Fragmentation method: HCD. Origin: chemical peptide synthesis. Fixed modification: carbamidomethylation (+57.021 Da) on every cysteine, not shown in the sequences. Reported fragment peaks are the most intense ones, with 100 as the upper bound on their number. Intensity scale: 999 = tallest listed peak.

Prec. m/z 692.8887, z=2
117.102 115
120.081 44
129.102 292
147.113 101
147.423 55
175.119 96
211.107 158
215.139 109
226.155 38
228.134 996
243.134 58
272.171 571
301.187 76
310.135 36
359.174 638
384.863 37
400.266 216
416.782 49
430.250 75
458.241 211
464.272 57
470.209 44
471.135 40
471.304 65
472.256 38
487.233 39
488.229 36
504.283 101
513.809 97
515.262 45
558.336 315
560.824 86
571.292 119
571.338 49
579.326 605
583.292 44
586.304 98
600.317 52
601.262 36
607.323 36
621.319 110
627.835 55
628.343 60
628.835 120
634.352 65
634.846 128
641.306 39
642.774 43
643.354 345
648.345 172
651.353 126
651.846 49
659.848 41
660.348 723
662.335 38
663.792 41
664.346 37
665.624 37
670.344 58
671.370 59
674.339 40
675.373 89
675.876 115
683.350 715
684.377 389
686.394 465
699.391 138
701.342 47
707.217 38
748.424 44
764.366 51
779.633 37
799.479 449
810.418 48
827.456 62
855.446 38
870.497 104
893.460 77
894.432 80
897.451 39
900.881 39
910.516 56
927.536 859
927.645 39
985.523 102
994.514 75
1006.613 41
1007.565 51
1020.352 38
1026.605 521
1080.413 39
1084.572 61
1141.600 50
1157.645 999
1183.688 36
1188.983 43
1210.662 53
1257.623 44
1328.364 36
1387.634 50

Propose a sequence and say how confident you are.
  VQMVQLQSAKPR - 0.99

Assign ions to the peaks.
* 175.119 = y1
* 211.107 = b2-NH3
* 226.155 = int. KP
* 228.134 = b2
* 272.171 = y2
* 359.174 = b3
* 400.266 = y3
* 430.250 = a4
* 458.241 = b4
* 464.272 = y8++
* 471.304 = y4
* 472.256 = int. MVQL
* 487.233 = int. QMVQ
* 513.809 = y9++
* 558.336 = y5
* 579.326 = y10++
* 586.304 = b5
* 634.352 = y11-H2O++
* 634.846 = y11-NH3++
* 643.354 = y11++
* 684.377 = precursor-NH3++
* 686.394 = y6
* 699.391 = b6
* 799.479 = y7
* 810.418 = b7-NH3
* 897.451 = b8-NH3
* 910.516 = y8-NH3
* 927.536 = y8
* 1026.605 = y9
* 1157.645 = y10
* 1210.662 = b11

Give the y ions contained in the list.
y1, y2, y3, y4, y5, y6, y7, y8, y9, y10 and y11.